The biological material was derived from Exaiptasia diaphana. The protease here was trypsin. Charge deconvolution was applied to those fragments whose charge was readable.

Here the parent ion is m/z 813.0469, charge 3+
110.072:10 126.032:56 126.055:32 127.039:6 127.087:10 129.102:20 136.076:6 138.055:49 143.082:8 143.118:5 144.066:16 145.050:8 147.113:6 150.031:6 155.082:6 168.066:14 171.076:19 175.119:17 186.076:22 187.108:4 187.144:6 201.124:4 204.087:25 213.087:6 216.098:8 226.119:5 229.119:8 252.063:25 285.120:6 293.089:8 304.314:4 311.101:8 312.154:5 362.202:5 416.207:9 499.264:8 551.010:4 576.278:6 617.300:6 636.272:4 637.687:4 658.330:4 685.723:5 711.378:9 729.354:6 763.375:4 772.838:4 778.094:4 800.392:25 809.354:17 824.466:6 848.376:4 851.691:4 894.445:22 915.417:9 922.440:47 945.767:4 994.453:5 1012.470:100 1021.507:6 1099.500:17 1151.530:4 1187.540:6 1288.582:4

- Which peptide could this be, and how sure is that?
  {"KRS[+79.9663]IDEIVETSSPDATEHSQK": 0.99}

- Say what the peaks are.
  110.072 = imm. H; 129.102 = y1-H2O; 147.113 = y1; 362.202 = y3; 499.264 = y4; 617.300 = b10-H2O^2; 711.378 = b6-H3PO4; 729.354 = y6; 800.392 = y7; 809.354 = b6; 824.466 = b7-H3PO4; 894.445 = a7; 915.417 = y8; 922.440 = b7; 994.453 = y9-H2O; 1012.470 = y9; 1021.507 = b8; 1099.500 = y10

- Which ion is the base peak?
  m/z 1012.470 corresponds to y9, i.e. the last 9 residues (PDATEHSQK), charge 1+.